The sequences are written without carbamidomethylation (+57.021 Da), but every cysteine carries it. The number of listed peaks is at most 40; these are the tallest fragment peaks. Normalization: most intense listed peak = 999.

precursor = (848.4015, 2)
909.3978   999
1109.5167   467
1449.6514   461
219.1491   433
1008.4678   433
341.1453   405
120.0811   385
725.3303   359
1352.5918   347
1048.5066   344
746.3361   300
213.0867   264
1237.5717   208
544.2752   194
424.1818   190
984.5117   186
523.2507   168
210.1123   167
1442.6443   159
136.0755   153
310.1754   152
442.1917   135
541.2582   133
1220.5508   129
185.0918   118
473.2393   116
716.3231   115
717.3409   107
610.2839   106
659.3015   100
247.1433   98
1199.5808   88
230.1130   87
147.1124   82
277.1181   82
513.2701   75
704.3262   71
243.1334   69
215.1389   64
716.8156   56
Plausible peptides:
  FVPDQTVYSDAYYK 0.99
Mods: none
Monoisotopic mass: 1694.7828 Da
Share of listed intensity explained: 80%
Backbone bonds with an ion: 12 of 13
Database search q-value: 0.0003
Protein: FAS1 domain-containing protein (SMACR_01367, A0A8S8ZUV7)
Protein's organism: Sordaria macrospora
Peaks accounted for: 909.3978 (y(7)) | 1109.5167 (y(9)) | 1449.6514 (y(12)) | 219.1491 (a(2)) | 1008.4678 (y(8)) | 341.1453 (int. PDQ) | 120.0811 (imm F) | 725.3303 (y(12)²⁺) | 1352.5918 (y(11)) | 746.3361 (y(6)) | 213.0867 (int. PD) | 1237.5717 (y(10)) | 544.2752 (y(4)) | 136.0755 (imm Y) | 310.1754 (y(2)) | 442.1917 (int. PDQT) | 541.2582 (int. PDQTV) | 1220.5508 (y(10)-NH3) | 185.0918 (int. PD-CO) | 473.2393 (y(3)) | 716.3231 (y(12)-H2O²⁺) | 610.2839 (y(10)-H2O²⁺) | 659.3015 (y(5)) | 247.1433 (b(2)) | 230.1130 (int. QT) | 147.1124 (y(1)) | 704.3262 (int. PDQTVY) | 716.8156 (y(12)-NH3²⁺)

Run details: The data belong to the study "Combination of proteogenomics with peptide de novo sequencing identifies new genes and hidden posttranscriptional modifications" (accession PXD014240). Sample from Sordaria macrospora. Sample details: strain: R19027 (wild type); genotype: wild type; genome: PRJNA391581; material: mycelium; time: 7 days; medium: BMM liquid medium; method: trypsin digestion, pH 8. The enzyme used for digestion was trypsin.